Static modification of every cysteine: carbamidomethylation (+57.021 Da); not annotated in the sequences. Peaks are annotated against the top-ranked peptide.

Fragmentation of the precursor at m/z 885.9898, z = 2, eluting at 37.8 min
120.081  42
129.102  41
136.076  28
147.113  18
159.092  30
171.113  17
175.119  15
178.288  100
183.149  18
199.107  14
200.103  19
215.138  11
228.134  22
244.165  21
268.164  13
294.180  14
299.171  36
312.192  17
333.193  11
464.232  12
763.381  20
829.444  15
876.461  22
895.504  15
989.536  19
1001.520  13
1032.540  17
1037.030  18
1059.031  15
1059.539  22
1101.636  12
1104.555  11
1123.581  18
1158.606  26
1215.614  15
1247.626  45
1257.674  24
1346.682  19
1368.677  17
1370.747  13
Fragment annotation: 147.11 = y1+; 333.19 = y2+; 464.23 = y3+; 763.38 = y6+; 876.46 = y7+; 989.54 = y8+; 1247.63 = y10+; 1346.68 = y11+; 829.44 = y14++; 312.19 = b3+; 895.50 = b8+; 129.10 = y1-H2O+; 294.18 = b3-H2O+; 183.15 = a2+; 159.09 = imm. W
Putative peptide: IPTLVEELIAVEMWK
Match probability: 99%
Other candidates: none in contention
PTMs: none; Formula: C83H135N17O23S; Calculated mass: 1769.9637 Da; Share of listed intensity explained: 36%; Bonds covered: 10 of 14; Taxon: Mus musculus; Order taken from the database: P2-T3, A10-E12

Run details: The sample was taken from Mus musculus. The sample: material: chromatoid body from testis; genotype: Smg6 germ-cell conditional knockout (Ngn3-Cre); extract: DDX4 immunoprecipitation (chromatoid body isolation). For digestion, trypsin was used. Run on LTQ Orbitrap Elite, fragmented with HCD.